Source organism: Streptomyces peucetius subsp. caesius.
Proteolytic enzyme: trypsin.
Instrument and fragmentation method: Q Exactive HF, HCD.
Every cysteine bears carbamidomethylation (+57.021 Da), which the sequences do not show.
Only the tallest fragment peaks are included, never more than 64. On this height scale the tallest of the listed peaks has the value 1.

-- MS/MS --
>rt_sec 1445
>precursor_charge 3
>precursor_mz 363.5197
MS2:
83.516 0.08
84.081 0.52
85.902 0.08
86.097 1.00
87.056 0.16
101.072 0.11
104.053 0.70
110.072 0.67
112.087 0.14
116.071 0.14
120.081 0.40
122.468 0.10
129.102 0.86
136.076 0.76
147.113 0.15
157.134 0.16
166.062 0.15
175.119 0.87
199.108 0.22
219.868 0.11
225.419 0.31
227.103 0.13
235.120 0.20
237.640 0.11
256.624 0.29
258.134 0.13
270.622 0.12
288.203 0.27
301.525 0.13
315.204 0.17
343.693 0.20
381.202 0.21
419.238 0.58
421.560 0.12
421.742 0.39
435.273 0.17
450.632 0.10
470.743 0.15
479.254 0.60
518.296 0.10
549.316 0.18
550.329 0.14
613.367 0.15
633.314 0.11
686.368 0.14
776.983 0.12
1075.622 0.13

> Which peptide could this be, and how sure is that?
{"MDRHNFLR": 0.99}

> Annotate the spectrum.
86.097: imm(L/I), 87.056: imm(N), 104.053: imm(M), 110.072: imm(H), 112.087: imm(R-17), 120.081: imm(F), 175.119: y1, 270.622: b4^2, 288.203: y2, 343.693: y5^2, 421.742: y6^2, 435.273: y3, 470.743: y7-17^2, 479.254: y7^2, 549.316: y4, 686.368: y5

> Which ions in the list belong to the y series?
y1, y2, y3, y4, y5, y6 and y7.

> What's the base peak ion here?
m/z 86.097 = imm(L/I); the immonium ion of leucine or isoleucine.